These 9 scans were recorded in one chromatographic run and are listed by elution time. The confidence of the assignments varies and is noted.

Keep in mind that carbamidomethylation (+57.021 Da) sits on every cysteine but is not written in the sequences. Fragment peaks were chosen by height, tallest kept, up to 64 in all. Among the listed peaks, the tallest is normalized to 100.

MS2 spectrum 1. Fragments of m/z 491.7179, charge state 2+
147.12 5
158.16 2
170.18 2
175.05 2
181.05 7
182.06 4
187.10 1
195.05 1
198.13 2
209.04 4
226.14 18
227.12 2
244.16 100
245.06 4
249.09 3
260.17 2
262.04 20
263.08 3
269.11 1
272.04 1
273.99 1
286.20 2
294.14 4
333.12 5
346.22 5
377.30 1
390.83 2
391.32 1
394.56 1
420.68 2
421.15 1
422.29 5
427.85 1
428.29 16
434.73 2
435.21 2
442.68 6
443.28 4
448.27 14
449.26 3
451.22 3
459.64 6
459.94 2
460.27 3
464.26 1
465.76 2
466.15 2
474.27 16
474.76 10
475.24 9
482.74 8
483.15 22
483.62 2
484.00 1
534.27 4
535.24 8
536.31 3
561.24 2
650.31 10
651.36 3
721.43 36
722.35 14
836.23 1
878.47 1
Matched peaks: 147.12 y1, 294.14 y2, 422.29 y3, 535.24 y4, 650.31 y5, 721.43 y6, 262.04 b2, 333.12 b3, 448.27 b4, 561.24 b5, 244.16 b2-H2O, 482.74 precursor-H2O 2+, 449.26 b4 M+1, 536.31 y4 M+1, 651.36 y5 M+1, 722.35 y6 M+1
Candidate sequences:
- NM[Oxidation]ADLQM[Oxidation]K | 99%
Mods: oxidation on M2 and oxidation on M7
Monoisotopic mass: 981.4260 Da
Precursor error: -4.8 ppm

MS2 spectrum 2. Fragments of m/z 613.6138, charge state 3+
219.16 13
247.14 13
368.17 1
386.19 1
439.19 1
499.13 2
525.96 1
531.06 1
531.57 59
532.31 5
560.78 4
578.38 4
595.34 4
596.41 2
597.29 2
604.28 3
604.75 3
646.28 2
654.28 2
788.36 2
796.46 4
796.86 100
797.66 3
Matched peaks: 532.31 y4, 646.28 y5, 796.86 y13 2+, 531.57 y13 3+, 247.14 b2, 219.16 a2
Candidate sequences:
- FVPNEKYDEANPQCK | 60%

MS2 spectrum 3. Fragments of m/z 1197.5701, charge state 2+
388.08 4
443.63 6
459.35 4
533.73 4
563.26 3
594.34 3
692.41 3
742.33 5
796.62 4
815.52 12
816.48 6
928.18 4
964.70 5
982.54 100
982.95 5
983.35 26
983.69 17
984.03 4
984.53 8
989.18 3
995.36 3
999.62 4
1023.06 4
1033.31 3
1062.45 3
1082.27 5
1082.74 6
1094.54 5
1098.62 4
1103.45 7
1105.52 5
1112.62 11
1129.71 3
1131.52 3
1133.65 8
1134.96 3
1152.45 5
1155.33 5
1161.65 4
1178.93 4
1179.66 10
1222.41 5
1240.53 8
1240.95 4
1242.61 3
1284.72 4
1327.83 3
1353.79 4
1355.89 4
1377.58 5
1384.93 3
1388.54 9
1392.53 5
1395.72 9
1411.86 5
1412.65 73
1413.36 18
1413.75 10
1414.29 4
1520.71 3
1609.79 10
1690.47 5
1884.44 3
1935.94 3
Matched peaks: 459.35 y4, 982.54 y9, 1609.79 y15, 1112.62 b10, 1240.53 b11, 1412.65 b13, 1935.94 b18, 1520.71 y14-H2O, 1094.54 b10-H2O, 1395.72 b13-NH3
Candidate sequences:
- GQQSQQQAQQQGDPPPMTAIQK | 90%
Mods: none
Monoisotopic mass: 2393.1394 Da
Precursor error: -5.7 ppm

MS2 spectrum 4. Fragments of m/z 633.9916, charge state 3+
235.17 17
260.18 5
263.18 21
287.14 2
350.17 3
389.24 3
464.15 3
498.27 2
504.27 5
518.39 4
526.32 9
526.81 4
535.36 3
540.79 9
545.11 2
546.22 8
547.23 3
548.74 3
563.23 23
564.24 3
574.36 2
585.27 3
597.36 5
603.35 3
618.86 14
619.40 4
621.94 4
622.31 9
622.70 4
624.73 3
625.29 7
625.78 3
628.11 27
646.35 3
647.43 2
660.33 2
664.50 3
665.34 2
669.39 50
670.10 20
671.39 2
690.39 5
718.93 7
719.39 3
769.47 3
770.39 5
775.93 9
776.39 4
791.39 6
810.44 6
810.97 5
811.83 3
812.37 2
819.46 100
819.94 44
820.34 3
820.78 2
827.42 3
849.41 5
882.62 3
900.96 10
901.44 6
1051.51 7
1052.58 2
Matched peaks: 260.18 y2, 389.24 y3, 504.27 y4, 603.35 y5, 690.39 y6, 791.39 y7, 1051.51 y9, 526.32 y9 2+, 618.86 y11 2+, 669.39 y12 2+, 718.93 y13 2+, 775.93 y14 2+, 819.46 y15 2+, 900.96 y16 2+, 263.18 b2, 350.17 b3, 464.15 b4, 563.23 b5, 849.41 b8, 585.27 y5-H2O, 235.17 a2, 546.22 b5-NH3 or b10-H2O 2+, 628.11 precursor-H2O 3+, 564.24 b5 M+1, 1052.58 y9 M+1
Candidate sequences:
- VYSNVTGKPYTSVDEIK | 99%
Mods: none
Monoisotopic mass: 1898.9626 Da
Precursor error: -5.0 ppm

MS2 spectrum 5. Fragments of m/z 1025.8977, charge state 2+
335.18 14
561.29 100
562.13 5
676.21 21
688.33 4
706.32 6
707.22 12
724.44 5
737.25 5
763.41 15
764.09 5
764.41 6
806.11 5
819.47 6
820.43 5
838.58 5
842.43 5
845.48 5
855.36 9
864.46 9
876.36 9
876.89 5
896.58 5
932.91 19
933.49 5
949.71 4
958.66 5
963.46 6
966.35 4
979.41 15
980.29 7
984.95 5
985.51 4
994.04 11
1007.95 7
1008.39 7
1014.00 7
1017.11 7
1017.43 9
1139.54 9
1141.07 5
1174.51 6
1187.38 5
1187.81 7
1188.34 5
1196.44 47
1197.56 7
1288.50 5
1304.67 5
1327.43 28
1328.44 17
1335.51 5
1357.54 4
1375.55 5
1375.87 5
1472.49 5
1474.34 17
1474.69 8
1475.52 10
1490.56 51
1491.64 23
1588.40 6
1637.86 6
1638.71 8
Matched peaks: 335.18 y2, 561.29 y4, 676.21 y5, 763.41 y6, 864.46 y7, 979.41 y8, 1139.54 y9, 1196.44 y10, 1327.43 y11, 1474.34 y12, 819.47 y13 2+, 876.36 y14 2+, 932.91 y15 2+, 724.44 b6, 855.36 b7, 1187.38 b10, 1288.50 b11, 1375.55 b12, 1490.56 b13, 706.32 b6-H2O, 707.22 b6-NH3, 1357.54 b12-H2O, 1472.49 b13-H2O, 1017.11 precursor-H2O 2+, 562.13 y4 M+1, 980.29 y8 M+1, 1197.56 y10 M+1, 1328.44 y11 M+1, 1491.64 b13 M+1
Candidate sequences:
- SVLNYM[Oxidation]MGCDTSDPECR | 99%
Mods: oxidation on M6
Monoisotopic mass: 2049.7900 Da
Precursor error: -4.5 ppm

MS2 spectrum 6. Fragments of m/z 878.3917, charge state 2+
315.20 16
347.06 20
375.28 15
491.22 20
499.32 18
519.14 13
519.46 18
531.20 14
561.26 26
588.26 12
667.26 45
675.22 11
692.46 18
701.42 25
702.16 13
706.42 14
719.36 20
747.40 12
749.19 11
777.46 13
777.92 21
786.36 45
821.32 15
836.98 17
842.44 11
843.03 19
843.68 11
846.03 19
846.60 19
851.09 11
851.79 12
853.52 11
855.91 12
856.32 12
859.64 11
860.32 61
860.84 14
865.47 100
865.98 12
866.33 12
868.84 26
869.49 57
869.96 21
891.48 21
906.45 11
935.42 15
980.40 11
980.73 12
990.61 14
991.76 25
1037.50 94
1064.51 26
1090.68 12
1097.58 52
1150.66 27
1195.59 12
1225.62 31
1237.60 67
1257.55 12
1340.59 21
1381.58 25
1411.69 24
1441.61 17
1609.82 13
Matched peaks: 375.28 y4, 561.26 y5, 692.46 y6, 821.32 y7, 1097.58 y9, 1225.62 y10, 1340.59 y11, 1411.69 y12, 706.42 y12 2+, 786.36 y13 2+, 843.03 y14 2+, 531.20 b5, 935.42 b8, 1064.51 b9, 1195.59 b10, 1381.58 b11, 1609.82 b14, 869.49 precursor-H2O 2+
Candidate sequences:
- AICADKEFEMWGNGK | 99%
Mods: only the fixed ones
Monoisotopic mass: 1754.7756 Da
Precursor error: -3.9 ppm

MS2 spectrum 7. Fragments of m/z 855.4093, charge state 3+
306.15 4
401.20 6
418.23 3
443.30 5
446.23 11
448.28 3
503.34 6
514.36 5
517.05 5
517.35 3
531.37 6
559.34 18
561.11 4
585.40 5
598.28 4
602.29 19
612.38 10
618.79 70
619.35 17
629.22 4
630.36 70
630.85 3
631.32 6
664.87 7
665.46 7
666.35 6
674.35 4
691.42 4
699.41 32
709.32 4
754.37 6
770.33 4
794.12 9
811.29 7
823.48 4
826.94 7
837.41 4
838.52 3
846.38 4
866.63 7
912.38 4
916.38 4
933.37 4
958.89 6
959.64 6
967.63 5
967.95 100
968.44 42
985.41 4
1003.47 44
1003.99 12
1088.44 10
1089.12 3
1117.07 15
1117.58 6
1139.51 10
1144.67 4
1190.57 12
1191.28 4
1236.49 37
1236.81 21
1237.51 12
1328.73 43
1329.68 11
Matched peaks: 306.15 y2, 1139.51 y10, 1236.49 y11, 618.79 y11 2+, 826.94 y15 2+, 967.95 y18 2+, 1003.47 y19 2+, 1088.44 y21 2+, 1117.07 y22 2+, 1190.57 y23 2+, 794.12 y23 3+, 446.23 b5, 559.34 b6, 630.36 b7, 1328.73 b14, 664.87 b14 2+, 612.38 b7-H2O, 709.32 b8-H2O, 602.29 a7, 699.41 a8, 1329.68 b14 M+1
Candidate sequences:
- AIFGGLAPGKPM[Oxidation]ATPPSNYEGGEMR | 90%
Mods: oxidation on M12
Monoisotopic mass: 2563.2199 Da
Precursor error: -5.4 ppm

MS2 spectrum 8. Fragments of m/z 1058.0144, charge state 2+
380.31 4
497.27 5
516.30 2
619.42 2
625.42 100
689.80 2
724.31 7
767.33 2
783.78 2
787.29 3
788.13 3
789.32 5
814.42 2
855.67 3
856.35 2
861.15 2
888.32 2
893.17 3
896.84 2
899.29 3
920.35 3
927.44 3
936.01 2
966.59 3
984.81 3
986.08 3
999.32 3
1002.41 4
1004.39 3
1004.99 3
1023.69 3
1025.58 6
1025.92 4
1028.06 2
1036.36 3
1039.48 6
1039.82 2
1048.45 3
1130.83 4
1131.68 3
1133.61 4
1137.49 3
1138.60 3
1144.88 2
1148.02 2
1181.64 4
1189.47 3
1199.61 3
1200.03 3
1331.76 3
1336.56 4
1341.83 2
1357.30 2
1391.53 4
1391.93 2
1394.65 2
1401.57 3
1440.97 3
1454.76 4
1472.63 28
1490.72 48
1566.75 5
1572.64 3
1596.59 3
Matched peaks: 625.42 y6, 724.31 y7, 966.59 y9, 1331.76 y12, 899.29 b8, 1391.53 b12, 1490.72 b13, 1199.61 y11-NH3, 1472.63 b13-H2O
Candidate sequences:
- ASYTM[Oxidation]TLDSYELVPPNVAK | 90%
Mods: oxidation on M5
Monoisotopic mass: 2114.0242 Da
Precursor error: -4.7 ppm

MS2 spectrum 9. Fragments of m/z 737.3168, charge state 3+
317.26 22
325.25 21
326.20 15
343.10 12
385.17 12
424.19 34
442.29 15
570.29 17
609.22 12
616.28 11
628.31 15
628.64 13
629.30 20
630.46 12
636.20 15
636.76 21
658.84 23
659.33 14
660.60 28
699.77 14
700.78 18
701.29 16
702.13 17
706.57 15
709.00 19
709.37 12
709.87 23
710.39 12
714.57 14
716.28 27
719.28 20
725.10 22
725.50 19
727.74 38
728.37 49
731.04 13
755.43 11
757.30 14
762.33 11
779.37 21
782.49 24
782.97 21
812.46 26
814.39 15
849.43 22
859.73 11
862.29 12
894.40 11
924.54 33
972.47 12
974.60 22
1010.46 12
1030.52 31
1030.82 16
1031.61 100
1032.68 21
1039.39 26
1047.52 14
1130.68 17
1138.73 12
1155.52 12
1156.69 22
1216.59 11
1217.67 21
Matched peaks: 570.29 y4, 755.43 y6, 812.46 y7, 716.28 y12 2+, 616.28 b5, 779.37 b6, 699.77 b11 2+, 728.37 b12 2+, 894.40 b15 2+, 762.33 b6-NH3
Candidate sequences:
- LDVCQYPDDYEGGQFFTR | 90%
Mods: only the fixed ones
Monoisotopic mass: 2208.9422 Da
Precursor error: -6.2 ppm

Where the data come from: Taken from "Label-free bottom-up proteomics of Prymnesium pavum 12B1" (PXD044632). Sample source (organism): Prymnesium parvum. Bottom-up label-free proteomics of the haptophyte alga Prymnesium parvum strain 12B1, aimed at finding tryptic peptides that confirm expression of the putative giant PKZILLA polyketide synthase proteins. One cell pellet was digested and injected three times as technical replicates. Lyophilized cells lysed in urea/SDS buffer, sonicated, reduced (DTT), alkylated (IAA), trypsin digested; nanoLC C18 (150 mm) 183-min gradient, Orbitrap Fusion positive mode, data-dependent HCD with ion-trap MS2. For digestion, trypsin was used. Instrument and fragmentation method: Orbitrap Fusion, CID. The fragment scans are low resolution (about ±0.5 m/z).